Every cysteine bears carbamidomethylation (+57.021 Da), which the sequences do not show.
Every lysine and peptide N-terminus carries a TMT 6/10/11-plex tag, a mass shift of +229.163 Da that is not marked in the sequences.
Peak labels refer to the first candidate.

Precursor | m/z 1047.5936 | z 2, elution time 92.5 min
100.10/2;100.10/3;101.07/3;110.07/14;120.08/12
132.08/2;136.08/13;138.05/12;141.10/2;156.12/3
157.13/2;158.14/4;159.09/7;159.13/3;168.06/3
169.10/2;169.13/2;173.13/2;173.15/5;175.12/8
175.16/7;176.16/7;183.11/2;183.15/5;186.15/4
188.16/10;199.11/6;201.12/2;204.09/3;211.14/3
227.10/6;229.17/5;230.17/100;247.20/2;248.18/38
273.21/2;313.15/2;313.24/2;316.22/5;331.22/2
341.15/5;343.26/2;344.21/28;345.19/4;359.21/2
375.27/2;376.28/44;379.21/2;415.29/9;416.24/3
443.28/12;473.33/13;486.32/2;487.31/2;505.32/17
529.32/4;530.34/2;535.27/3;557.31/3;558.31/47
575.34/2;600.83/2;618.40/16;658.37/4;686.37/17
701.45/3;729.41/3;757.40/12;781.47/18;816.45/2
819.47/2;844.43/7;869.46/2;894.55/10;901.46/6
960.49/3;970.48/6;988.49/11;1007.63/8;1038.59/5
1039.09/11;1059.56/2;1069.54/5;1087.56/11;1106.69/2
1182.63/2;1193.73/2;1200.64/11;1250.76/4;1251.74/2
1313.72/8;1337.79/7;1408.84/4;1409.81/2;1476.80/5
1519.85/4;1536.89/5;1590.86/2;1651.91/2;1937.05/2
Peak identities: 101.07 (immonium Q) | 136.08 (immonium Y) | 230.17 (tag ion) | 316.22 (a1+) | 344.21 (b1+) | 376.28 (y1+) | 415.29 (a2+) | 443.28 (b2+) | 487.31 (y2-H2O+) | 505.32 (y2+) | 558.31 (b3+) | 618.40 (y3+) | 658.37 (a4+) | 686.37 (b4+) | 729.41 (a5+) | 757.40 (b5+) | 781.47 (y4+) | 816.45 (a6+) | 844.43 (b6+) | 894.55 (y5+) | 901.46 (b7+) | 960.49 (a8+) | 970.48 (b8-H2O+) | 988.49 (b8+) | 1007.63 (y6+) | 1038.59 (precursor-H2O++) | 1039.09 (precursor-NH3++) | 1059.56 (a9+) | 1069.54 (b9-H2O+) | 1087.56 (b9+) | 1182.63 (b10-H2O+) | 1193.73 (y8+) | 1200.64 (b10+) | 1250.76 (y9+) | 1313.72 (b11+) | 1337.79 (y10+) | 1408.84 (y11+) | 1476.80 (b12+) | 1519.85 (y12-NH3+) | 1536.89 (y12+) | 1651.91 (y13+)
Peptide: NVDQASGSVLLYLEK
How sure: 99%
PTMs: only the fixed ones
Chemical formula: C88[13C]8H158N20[15N]2O29
Calculated mass: 2093.1774 Da
Bond coverage: 14 of 14
From protein: Adiponectin (ADIPOQ, Q3Y5Z3)
Organism: Bos taurus
Measured neutral mass: 2093.173 Da
Order taken from the database: none

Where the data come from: Organism: Bos taurus. Sample conditions: material: serum. The enzyme used for digestion was trypsin. Acquisition instrument: Q Exactive.